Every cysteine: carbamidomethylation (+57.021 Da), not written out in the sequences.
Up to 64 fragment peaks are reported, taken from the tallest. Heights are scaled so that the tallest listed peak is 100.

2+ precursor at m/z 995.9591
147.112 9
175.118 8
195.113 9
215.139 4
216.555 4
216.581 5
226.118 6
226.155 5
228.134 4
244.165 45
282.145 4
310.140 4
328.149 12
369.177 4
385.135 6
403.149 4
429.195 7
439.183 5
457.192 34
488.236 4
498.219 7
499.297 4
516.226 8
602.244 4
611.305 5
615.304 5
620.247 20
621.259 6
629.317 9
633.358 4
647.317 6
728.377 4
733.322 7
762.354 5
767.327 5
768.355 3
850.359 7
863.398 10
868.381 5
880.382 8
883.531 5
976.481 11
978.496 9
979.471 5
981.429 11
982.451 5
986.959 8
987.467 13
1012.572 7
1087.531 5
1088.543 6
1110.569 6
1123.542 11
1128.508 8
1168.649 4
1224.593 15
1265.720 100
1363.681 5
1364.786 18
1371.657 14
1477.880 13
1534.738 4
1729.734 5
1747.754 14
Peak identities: 147.112: y_1+, 244.165: y_2+, 647.317: y_5+, 762.354: y_6+, 863.398: y_7+, 976.481: y_8+, 1123.542: y_9+, 1224.593: y_10+, 1371.657: y_11+, 1534.738: y_12+, 328.149: b_3+, 457.192: b_4+, 620.247: b_5+, 767.327: b_6+, 868.381: b_7+, 1128.508: b_9+, 1747.754: b_14+, 226.155: y_2-H2O+, 629.317: y_5-H2O+, 195.113: b_2-H2O+, 310.140: b_3-H2O+, 439.183: b_4-H2O+, 602.244: b_5-H2O+, 850.359: b_7-H2O+, 1729.734: b_14-H2O+, 429.195: a_4+, 986.959: prec-H2O++, 215.139: internal-IT, 987.467: prec-H2O++ isotope
Suggested sequence: (+42.01)-IGDEYFTFITDCKDPK [0.80]

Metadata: Biological source: Mus musculus. Conditions of this sample: strain: C57BL/6; material: jejunum enterocytes. Protease used: trypsin. Spectra were acquired by HCD fragmentation.